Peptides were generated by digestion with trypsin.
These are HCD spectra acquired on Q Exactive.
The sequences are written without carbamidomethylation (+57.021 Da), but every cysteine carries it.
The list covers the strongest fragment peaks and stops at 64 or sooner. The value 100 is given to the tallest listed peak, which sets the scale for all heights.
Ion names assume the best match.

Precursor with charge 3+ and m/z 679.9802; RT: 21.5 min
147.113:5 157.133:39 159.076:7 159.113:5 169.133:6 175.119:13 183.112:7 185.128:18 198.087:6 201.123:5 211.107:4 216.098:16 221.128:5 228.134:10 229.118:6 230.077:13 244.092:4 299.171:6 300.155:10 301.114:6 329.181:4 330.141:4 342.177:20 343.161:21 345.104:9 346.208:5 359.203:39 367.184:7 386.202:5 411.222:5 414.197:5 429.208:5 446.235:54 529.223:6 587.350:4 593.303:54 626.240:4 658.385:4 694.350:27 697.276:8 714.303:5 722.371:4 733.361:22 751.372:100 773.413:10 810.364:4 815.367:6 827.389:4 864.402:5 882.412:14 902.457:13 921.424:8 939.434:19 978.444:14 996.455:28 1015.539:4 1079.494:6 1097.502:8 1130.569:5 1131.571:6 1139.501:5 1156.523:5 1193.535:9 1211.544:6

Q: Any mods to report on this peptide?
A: None to report.

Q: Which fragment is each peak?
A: y1+ +R = 175.119, y3+ +PS = 359.203, y4+ +S = 446.235, y5+ +F = 593.303, y6+ +T = 694.350, y7+ +G = 751.372, y8+ +M = 882.412, y9+ +G = 939.434, y10+ +G = 996.455, y11+ +T = 1097.502, y12+ +N = 1211.544, b2+ +AL = 185.128, b3+ +D = 300.155, b4+ +N = 414.197, b5+ +D = 529.223, b7+ +QG = 714.303, b8+ +L = 827.389, b12+ = 1156.523, y3-NH3+ = 342.177, y4-NH3+ = 429.208, y7-H2O+ = 733.361, y7-H2O++ = 367.184, y8-H2O+ = 864.402, y9-H2O+ = 921.424, y10-H2O+ = 978.444, y11-H2O+ = 1079.494, y12-H2O+ = 1193.535, b7-NH3+ = 697.276, b8-NH3+ = 810.364, b12-NH3+ = 1139.501, a2+ = 157.133, a4+ = 386.202, internal-TG = 159.076, internal-NT-H2O = 198.087, internal-LD-CO = 201.123, internal-NT = 216.098, internal-LN = 228.134, internal-LD = 229.118, internal-DN = 230.077, internal-DQ = 244.092, internal-QGL = 299.171, internal-DQG = 301.114, internal-LNT = 329.181, internal-NTGG = 330.141, internal-LDN = 343.161, internal-DND = 345.104

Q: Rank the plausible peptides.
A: ALDNDQGLNTGGMGTFSPSR [very strong]